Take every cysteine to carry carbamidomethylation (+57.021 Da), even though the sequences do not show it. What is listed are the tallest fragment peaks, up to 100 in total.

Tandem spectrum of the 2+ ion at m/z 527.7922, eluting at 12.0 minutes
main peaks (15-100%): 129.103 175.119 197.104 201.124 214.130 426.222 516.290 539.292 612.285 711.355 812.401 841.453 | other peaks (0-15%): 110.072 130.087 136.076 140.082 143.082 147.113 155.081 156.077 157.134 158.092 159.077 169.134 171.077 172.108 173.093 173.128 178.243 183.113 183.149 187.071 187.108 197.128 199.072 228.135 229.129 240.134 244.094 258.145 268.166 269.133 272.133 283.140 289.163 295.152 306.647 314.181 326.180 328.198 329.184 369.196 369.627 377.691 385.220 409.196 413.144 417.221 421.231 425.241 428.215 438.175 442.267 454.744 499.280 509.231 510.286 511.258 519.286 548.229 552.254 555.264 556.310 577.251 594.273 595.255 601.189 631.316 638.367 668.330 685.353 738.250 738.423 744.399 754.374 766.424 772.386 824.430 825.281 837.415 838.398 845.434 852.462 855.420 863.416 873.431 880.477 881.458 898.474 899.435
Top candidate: GRPIDVQNR
Match confidence: 0.99
Other contenders: none
Elemental formula: C43H75N17O14 | Precursor error: +1.8 ppm | Cleavages seen: 8 of 8 | Residues whose order the peaks leave open: none
Marked peaks:
  158.09 y1-17
  175.12 y1
  197.10 b2-17
  214.13 b2
  272.13 y2-17
  289.16 y2
  417.22 y3
  421.23 y7^2
  425.24 internal PIDV
  499.28 y8^2
  516.29 y4
  539.29 b5
  631.32 y5
  638.37 b6
  738.42 a7
  744.40 y6
  766.42 b7
  824.43 y7-17
  841.45 y7
Probably mixed in: KEALNESTVGEGGHR [z=3] - b2 258.15, b3 329.18, y4 426.22, b4 442.27, y5 555.26, b5 556.31, y6 612.29, b6 685.35, y7 711.36, b7 772.39, y8 812.40, b8 873.43, y9 899.44

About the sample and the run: Derived from Moorella thermoacetica ATCC 39073. Proteins extracted with 1% SDS and 8 M urea, sonicated, trypsin digested, C18 spin column cleanup; EASY-nano-LC 1200 coupled to Orbitrap Fusion Lumos, DDA, label-free. Sample details: strain: ATCC 39073. Cleaved with trypsin. Instrument: Orbitrap Fusion Lumos (fragmentation by HCD).